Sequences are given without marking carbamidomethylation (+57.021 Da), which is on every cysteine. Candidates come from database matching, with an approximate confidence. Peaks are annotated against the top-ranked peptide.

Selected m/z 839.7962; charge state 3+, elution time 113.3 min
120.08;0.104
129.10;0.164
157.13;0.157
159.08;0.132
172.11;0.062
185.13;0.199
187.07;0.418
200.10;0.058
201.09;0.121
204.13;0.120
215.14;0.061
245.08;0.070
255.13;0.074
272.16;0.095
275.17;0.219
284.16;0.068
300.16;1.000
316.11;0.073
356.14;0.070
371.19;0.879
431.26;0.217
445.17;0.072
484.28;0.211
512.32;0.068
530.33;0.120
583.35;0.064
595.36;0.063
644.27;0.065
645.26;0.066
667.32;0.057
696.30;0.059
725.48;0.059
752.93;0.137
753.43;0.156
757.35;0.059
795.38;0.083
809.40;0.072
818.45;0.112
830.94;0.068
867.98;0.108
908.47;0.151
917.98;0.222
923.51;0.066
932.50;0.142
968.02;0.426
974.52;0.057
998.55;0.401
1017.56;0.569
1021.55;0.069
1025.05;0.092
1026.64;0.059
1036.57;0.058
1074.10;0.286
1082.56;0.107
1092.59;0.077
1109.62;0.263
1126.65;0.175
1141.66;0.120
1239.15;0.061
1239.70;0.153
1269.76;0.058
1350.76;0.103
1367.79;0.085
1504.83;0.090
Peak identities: {"y1-18": 129.10, "int. AL-28": 157.13, "a2": 159.08, "int. AL": 185.13, "b2": 187.07, "int. AE": 201.09, "y2": 204.13, "a3": 272.16, "y3": 275.17, "b3": 300.16, "int. PEE": 356.14, "b4": 371.19, "y5": 431.26, "b5": 484.28, "y6": 530.33, "b6": 583.35, "y14(2+)": 752.93, "y14(2+)+i": 753.43, "y15(2+)": 818.45, "y16(2+)": 867.98, "y17(2+)": 932.50, "y18(2+)": 968.02, "y10": 998.55, "y19(2+)": 1017.56, "y20(2+)": 1074.10, "y21(2+)": 1109.62, "y11": 1126.65, "y13-17": 1350.76, "y13": 1367.79}
Match: DALAIVAEVMHQIKPEEIVGVAGK [very strong]
Modifications: none | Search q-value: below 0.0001 | Source protein: NADH dehydrogenase [ubiquinone] iron-sulfur protein 1, mitochondrial (LOC101263481, A0A3Q7JJ90) | Protein positions: 358-381

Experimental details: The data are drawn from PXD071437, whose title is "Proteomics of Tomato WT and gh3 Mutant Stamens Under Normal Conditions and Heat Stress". The sample was prepared from Solanum lycopersicum. Conditions of this sample: strain: Micro-Tom; material: stamens from 10 mm floral buds. Proteins were proteolysed with trypsin. Spectra were acquired on Q Exactive.